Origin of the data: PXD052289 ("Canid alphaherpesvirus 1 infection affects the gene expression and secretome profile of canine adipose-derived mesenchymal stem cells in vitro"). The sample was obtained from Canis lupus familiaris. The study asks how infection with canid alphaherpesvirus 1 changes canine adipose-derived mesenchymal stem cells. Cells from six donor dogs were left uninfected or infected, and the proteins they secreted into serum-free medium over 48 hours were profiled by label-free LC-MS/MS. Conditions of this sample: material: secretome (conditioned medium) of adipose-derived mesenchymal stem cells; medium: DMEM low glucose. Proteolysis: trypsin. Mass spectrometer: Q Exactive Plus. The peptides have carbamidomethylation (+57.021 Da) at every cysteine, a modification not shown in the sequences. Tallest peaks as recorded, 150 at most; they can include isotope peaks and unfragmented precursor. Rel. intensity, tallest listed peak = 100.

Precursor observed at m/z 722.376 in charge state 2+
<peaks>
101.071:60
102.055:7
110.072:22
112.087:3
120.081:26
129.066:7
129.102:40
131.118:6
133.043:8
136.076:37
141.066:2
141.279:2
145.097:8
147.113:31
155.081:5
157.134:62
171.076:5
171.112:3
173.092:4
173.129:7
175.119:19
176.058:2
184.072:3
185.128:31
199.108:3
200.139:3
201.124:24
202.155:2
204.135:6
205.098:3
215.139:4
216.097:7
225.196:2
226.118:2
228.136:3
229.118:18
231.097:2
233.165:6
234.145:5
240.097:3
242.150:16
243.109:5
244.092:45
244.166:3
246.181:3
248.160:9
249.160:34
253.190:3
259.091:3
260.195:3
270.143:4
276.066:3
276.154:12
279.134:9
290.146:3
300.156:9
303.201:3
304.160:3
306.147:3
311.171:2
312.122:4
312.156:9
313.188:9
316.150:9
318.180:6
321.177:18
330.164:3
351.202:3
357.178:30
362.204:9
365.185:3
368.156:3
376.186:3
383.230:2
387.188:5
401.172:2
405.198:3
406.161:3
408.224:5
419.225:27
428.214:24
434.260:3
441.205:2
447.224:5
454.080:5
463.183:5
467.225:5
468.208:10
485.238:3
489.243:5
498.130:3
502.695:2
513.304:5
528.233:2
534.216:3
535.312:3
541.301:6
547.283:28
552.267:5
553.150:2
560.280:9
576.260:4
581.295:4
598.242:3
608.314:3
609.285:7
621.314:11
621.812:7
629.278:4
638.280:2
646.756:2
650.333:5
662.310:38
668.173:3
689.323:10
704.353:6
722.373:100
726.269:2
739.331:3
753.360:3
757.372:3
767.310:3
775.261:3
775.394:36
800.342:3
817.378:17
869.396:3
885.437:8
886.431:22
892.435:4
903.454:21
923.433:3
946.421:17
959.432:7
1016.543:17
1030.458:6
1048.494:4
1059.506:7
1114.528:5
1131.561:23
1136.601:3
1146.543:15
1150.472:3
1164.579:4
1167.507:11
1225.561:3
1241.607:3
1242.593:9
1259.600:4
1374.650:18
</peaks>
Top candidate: ALQDLQLDQGNTK
Confidence: 99%
Formula: C60H102N18O23
Theoretical neutral mass: 1442.7365 Da
Backbone bonds with an ion: 11 of 12
Neutral mass: 1442.737 Da
Residues the ladder does not order: A1-L2
Assigned peaks:
722.373 → prec^2+
157.134 → a2
101.071 → imm Q
129.102 → y1-H2O
662.310 → y6
775.394 → y7
147.113 → y1
185.128 → b2
357.178 → int. LQD
547.283 → y5
419.225 → y4
428.214 → b4
1131.561 → y10
886.431 → y8-NH3
903.454 → y8
1016.543 → y9
621.314 → y11-H2O^2+
313.188 → b3
248.160 → y2
1242.593 → y11-NH3
362.204 → y3
885.437 → y8-H2O
621.812 → y11-H2O^2+ 13C
541.301 → b5
513.304 → a5
1114.528 → y10-NH3
485.238 → int. QDLQ
1241.607 → y11-H2O